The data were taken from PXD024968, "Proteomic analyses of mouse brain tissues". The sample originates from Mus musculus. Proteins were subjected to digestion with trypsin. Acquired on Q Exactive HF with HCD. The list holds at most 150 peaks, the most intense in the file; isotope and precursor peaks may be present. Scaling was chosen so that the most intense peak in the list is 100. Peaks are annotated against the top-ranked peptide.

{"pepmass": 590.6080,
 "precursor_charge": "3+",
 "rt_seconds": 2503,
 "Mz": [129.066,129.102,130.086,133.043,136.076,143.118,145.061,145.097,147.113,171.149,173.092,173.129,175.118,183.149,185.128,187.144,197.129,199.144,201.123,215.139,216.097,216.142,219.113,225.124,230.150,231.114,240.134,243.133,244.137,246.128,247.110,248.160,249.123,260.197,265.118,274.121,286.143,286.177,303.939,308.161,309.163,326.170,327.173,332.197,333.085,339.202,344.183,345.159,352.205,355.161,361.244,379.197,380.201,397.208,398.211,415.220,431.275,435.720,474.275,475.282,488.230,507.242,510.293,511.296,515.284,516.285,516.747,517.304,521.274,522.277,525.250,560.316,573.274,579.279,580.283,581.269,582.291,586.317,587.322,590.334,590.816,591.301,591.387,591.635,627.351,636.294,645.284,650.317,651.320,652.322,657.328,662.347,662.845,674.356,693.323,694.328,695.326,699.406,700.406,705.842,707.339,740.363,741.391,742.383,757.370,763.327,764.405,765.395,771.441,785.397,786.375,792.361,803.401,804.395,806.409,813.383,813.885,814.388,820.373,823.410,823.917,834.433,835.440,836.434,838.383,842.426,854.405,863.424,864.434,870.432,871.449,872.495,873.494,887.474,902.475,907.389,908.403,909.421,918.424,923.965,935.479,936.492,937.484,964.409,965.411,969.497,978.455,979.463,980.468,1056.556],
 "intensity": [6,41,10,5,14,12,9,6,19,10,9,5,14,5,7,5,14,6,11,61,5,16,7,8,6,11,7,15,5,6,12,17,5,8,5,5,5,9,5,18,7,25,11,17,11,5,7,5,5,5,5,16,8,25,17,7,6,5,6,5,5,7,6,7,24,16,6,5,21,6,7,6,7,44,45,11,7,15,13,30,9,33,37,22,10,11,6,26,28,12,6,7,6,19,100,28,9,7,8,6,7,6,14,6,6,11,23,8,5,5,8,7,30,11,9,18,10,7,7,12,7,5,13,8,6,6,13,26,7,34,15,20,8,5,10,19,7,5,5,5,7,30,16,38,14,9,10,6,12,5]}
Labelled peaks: 147.11 y_1 | 248.16 y_2 | 361.24 y_3 | 521.27 y_4 | 693.32 y_6 | 806.41 y_7 | 863.42 y_8 | 978.46 y_9 | 705.84 y_12++ | 813.38 y_14++ | 145.06 b_2 | 792.36 b_7 | 907.39 b_8 | 964.41 b_9 | 129.10 y_1-H2O | 130.09 y_1-NH3 | 230.15 y_2-H2O | 333.09 int(GDC[+57.0215]) | 133.04 imm. C(cam) | 522.28 y_4 isotope | 694.33 y_6 isotope | 695.33 y_6 2nd isotope | 813.89 y_14++ isotope | 814.39 y_14++ 2nd isotope | 864.43 y_8 isotope | 965.41 b_9 isotope | 979.46 y_9 isotope
Peptide call: GSSQREFN[+0.9840]GLGDC[+57.0215]LTK
Chance of being right: 99%
Modified residues: deamidation on N8 and carbamidomethylation on C13 | Elemental formula: C72H116N22O28S | Calculated monoisotopic mass: 1768.8050 Da | Precursor error: -1.6 ppm | Intensity explained: 24% | Cleavages seen: 10 of 15 | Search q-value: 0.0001 | Protein match: ADP/ATP translocase 1 (Slc25a4, P48962) | Residues: 148-163 | Taxon: Mus musculus | Neutral mass: 1768.802 Da | Residues whose order the peaks leave open: G1-S2, S3-Q4, R5-F7, G11-D12